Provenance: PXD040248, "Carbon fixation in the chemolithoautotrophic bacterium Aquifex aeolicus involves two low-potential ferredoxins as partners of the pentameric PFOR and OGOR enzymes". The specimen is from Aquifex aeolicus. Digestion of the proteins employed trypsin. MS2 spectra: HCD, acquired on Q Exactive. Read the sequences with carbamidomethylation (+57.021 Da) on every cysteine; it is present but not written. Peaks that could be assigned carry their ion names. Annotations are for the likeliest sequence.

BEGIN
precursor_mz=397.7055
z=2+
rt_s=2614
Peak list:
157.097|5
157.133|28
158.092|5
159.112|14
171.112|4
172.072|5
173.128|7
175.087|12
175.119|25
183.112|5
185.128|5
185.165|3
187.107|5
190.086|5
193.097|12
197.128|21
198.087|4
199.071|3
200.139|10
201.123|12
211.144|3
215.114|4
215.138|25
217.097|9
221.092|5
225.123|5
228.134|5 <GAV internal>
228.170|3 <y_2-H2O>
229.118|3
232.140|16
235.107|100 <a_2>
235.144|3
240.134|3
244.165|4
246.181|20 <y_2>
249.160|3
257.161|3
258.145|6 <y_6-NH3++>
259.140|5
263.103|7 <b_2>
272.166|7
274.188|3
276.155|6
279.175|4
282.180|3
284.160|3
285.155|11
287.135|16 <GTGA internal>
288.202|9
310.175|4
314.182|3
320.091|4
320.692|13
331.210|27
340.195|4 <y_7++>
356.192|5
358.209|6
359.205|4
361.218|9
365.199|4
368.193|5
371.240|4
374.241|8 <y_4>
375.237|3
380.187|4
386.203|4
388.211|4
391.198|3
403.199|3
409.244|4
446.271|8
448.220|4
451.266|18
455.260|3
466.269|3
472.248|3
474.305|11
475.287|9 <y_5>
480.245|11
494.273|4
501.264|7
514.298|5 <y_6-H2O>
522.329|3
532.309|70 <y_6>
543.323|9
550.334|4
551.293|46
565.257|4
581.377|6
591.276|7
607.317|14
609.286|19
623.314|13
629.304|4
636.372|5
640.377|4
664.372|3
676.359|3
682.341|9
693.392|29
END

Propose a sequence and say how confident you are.
DFGTGAVK
Reliability: near certain
Could also be: nothing close